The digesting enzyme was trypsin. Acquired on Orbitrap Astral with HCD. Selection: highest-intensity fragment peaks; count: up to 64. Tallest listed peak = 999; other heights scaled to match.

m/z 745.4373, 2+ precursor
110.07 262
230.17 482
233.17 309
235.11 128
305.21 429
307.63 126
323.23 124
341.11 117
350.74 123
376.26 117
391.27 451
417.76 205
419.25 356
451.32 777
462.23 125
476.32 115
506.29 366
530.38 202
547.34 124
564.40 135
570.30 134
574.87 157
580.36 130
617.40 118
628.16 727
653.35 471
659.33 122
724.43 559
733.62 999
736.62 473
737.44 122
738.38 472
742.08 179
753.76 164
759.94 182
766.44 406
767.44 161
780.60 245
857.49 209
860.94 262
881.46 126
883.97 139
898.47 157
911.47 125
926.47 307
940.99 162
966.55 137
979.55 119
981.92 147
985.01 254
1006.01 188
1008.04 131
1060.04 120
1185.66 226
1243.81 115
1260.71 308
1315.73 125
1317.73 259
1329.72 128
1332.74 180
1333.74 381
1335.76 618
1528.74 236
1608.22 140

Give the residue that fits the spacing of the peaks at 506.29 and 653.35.
Difference 147.06, in line with phenylalanine (F) (residue mass 147.07).

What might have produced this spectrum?
1) [TMTpro]-NSFIC[Carbamidomethyl]LK[TMTpro] - 0.99

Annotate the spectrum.
305.21 intact tag, 419.25 b(1), 451.32 y(1), 506.29 b(2), 564.40 y(2), 653.35 b(3), 724.43 y(3), 766.44 b(4), 898.47 a(5), 926.47 b(5)

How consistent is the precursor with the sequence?
The computed m/z is 745.4383; the error is therefore -1.3 ppm.